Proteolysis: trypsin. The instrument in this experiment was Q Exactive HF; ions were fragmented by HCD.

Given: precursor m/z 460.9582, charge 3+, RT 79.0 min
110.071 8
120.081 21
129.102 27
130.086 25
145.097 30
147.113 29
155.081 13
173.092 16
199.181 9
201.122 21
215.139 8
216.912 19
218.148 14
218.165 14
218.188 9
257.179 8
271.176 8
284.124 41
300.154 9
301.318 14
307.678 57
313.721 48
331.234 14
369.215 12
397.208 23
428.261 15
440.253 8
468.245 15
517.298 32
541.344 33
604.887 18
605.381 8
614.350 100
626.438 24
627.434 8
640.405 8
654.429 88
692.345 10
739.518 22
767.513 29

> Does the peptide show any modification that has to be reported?
Modifications to report: none.

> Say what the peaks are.
129.102 → y1-H2O
130.086 → y1-NH3
145.097 → a2
147.113 → y1
155.081 → b2-H2O
173.092 → b2
201.122 → y2-NH3
218.148 → y2
271.176 → b5++
284.124 → PGE internal
300.154 → GEL internal
307.678 → y6++
331.234 → y3
397.208 → LPGE internal
428.261 → b4
468.245 → PGELA internal
517.298 → y5
541.344 → b5
604.887 → y11++
614.350 → y6
626.438 → a6
640.405 → y12++
654.429 → b6
739.518 → a7
767.513 → b7

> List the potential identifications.
TAVRLLLPGELAK [99%]

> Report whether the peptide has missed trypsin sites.
1, after R4.

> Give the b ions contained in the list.
b2, b4, b5, b6 and b7.

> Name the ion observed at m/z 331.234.
For m/z 331.234, the assignment is y3: the last 3 residues (LAK), charge 1+.